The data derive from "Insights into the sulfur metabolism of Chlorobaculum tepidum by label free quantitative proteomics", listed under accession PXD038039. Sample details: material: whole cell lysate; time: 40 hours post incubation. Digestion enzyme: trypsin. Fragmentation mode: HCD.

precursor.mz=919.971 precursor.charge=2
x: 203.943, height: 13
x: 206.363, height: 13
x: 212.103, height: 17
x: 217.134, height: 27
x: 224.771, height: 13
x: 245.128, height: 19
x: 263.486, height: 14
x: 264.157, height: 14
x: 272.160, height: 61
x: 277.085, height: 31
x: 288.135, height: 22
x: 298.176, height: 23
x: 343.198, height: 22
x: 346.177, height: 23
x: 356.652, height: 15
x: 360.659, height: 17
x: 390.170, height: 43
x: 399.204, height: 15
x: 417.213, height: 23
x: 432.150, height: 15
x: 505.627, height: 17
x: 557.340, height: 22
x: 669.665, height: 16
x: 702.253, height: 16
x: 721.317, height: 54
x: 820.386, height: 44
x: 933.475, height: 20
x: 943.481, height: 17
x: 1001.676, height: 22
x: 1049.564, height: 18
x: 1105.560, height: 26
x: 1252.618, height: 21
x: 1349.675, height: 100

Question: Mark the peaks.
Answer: y12 1349.675 | b3 272.160 | y6 721.317 | y7 820.386 | y3-NH3 390.170 | internal-FP-CO 217.134 | y10 1105.560 | internal-PFT 346.177 | internal-PFTA 417.213 | b4 343.198 | y11 1252.618 | y8 933.475 | internal-FP 245.128

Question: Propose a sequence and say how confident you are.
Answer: SALAFPFTAIVGQEEMK - 99%

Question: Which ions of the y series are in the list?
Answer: y6, y7, y8, y10, y11 and y12.